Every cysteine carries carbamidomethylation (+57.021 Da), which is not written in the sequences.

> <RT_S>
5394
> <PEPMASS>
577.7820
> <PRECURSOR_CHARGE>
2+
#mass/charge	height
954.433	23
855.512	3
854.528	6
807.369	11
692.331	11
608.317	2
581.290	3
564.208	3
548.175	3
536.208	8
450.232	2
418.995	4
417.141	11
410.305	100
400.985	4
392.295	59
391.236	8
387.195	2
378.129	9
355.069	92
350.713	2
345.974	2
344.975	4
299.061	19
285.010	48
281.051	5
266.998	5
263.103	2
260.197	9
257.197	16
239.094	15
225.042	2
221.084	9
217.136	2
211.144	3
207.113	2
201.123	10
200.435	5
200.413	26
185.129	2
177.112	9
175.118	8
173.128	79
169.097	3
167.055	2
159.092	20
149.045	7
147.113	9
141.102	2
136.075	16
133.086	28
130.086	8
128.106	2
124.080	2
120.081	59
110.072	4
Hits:
- SLFDDWMLK 0.99
Formula: C54H79N11O15S
Theoretical neutral mass: 1153.5478 Da
Error: +1.4 ppm
Bond coverage: 5 of 8
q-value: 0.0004
From protein: Endoplasmic reticulum aminopeptidase 1 isoform X1 (LOC412263, A0A7M7LQ36)
Position in protein: 812-820
Organism: Apis mellifera
Order taken from the database: S1-L2, D4-W6
Fragment assignments: 120.081: immonium F | 130.086: y1-17 | 147.113: y1 | 159.092: immonium W | 173.128: a2 | 201.123: b2 | 260.197: y2 | 378.129: internal-FDD | 391.236: y3 | 417.141: internal-DDW | 564.208: internal-FDDW | 807.369: y6 | 954.433: y7

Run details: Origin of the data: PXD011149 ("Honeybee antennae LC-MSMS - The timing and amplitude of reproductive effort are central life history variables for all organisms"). Organism of origin: Apis mellifera. The digestion used trypsin. Instrument: Q Exactive.